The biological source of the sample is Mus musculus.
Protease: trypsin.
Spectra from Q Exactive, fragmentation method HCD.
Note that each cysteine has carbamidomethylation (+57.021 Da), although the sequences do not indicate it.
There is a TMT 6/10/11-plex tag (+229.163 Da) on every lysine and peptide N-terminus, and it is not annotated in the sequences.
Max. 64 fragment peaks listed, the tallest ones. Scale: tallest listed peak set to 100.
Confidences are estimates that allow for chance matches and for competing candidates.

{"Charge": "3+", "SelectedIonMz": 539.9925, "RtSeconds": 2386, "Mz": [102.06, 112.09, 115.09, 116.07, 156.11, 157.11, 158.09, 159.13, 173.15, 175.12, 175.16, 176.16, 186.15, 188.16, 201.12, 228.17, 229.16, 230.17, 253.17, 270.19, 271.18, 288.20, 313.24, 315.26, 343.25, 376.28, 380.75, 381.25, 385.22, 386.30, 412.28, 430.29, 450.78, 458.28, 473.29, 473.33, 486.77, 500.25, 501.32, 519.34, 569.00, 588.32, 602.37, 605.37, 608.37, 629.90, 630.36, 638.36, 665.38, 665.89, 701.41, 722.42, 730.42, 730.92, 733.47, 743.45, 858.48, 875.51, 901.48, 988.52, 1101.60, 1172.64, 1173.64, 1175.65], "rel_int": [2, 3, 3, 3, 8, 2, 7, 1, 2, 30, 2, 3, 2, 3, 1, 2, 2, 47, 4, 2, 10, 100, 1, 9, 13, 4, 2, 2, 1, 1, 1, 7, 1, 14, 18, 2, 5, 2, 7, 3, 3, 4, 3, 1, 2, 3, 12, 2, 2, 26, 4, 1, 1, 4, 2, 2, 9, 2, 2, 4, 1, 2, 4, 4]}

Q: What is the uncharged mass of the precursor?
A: 1616.956 Da, from (m/z − 1.00728) × 3.

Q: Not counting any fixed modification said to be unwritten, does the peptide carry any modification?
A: No, nothing to report.

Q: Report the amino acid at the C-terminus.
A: R, arginine.

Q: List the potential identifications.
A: {"LSAELDKDLR": "very high"}

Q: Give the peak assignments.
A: imm(E) 102.06 | imm(R-NH3) 112.09 | y1-H2O 157.11 | y1-NH3 158.09 | y1 175.12 | whole tag 230.17 | y2-H2O 270.19 | y2-NH3 271.18 | y2 288.20 | a1 315.26 | b1 343.25 | y4²⁺ 380.75 | y3-H2O 385.22 | b2-H2O 412.28 | b2 430.29 | internal DK 473.29 | a3 473.33 | b3 501.32 | internal DKD 588.32 | a4 602.37 | b7²⁺ 608.37 | b4 630.36 | y9²⁺ 638.36 | b8²⁺ 665.89 | internal LDKD 701.41 | b5 743.45 | b6 858.48 | y5 875.51

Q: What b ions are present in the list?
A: b1, b2, b3, b4, b5, b6, b7 and b8.

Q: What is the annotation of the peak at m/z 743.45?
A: The ion observed at m/z 743.45 is b5. It represents the first 5 residues (LSAEL), charge 1+.